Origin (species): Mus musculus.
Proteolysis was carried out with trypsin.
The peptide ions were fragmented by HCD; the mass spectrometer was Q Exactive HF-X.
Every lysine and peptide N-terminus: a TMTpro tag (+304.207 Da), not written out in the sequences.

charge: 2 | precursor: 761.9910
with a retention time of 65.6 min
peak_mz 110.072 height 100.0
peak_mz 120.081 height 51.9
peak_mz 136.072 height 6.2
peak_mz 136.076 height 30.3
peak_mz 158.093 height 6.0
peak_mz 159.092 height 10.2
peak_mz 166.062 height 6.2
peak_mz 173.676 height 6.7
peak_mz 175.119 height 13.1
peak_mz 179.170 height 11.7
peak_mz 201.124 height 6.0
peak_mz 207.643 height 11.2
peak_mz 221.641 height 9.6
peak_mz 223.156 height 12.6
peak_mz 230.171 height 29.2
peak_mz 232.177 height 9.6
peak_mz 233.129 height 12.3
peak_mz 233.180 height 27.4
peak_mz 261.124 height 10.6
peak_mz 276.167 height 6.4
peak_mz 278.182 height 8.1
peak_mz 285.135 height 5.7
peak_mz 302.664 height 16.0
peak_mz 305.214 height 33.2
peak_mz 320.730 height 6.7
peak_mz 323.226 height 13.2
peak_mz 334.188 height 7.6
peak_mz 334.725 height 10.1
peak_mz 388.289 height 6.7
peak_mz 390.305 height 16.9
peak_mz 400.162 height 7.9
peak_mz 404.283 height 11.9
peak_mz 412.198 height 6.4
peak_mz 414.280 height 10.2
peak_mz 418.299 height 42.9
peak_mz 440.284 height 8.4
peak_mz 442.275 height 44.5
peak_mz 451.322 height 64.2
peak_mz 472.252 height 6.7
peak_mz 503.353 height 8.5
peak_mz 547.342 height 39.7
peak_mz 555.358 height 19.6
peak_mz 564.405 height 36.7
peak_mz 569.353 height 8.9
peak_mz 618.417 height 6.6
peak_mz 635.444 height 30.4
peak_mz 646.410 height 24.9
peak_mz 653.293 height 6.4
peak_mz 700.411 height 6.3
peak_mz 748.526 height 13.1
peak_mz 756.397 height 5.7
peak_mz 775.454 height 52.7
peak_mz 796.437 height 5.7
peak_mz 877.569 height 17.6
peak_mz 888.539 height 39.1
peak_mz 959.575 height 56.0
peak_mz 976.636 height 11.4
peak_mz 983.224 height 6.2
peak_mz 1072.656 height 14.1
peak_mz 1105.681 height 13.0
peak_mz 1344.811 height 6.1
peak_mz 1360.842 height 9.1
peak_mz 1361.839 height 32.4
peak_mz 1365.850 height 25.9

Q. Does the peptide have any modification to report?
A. Modifications to report: none.

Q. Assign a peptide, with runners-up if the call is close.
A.
1. LEVELALK - high, 99%

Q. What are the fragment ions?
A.
m/z 451.322: y1
m/z 959.575: b6
m/z 775.454: b4
m/z 418.299: b1
m/z 547.342: b2
m/z 888.539: b5
m/z 564.405: y2
m/z 305.214: tag ion
m/z 635.444: y3
m/z 646.410: b3
m/z 877.569: y5
m/z 390.305: a1
m/z 1072.656: b7
m/z 748.526: y4
m/z 1105.681: y7
m/z 976.636: y6
m/z 618.417: a3

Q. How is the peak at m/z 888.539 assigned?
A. The peak at m/z 888.539 is the ion b5, which here means the first 5 residues (LEVEL), charge 1+.